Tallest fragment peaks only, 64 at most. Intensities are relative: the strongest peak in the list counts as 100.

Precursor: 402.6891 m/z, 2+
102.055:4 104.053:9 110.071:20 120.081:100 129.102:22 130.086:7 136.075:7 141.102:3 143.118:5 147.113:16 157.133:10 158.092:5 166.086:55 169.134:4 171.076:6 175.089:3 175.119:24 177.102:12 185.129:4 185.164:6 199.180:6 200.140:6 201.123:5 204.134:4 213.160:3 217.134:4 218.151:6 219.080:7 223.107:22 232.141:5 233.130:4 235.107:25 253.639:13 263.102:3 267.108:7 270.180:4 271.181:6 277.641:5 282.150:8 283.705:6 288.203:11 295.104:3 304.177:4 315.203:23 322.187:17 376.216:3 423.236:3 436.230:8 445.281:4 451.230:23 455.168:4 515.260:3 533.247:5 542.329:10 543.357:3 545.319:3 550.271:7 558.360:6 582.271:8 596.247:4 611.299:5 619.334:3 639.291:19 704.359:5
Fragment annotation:
* 166.086 = y1
* 223.107 = y2
* 185.129 = b2
* 322.187 = b3
* 451.230 = b4
* 582.271 = b5
* 639.291 = b6
* 304.177 = b3-H2O
* 157.133 = a2
* 423.236 = a4
* 611.299 = a6
* 267.108 = HE internal
* 455.168 = HEMG internal
* 102.055 = Imm-E
* 104.053 = Imm-M
* 110.071 = Imm-H
* 120.081 = Imm-F
Best hit: ALHEMGF
Reliability: 98%
Alternatives: n/a
Calculated monoisotopic mass: 803.3636 Da; Neutral mass: 803.364 Da; Order not fixed by the main ion series: A1-L2

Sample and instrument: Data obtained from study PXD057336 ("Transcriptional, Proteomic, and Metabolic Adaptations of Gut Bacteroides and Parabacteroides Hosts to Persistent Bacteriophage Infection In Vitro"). The protein sample was treated with trypsin for digestion. MS/MS on Orbitrap Exploris 480, fragmentation by HCD.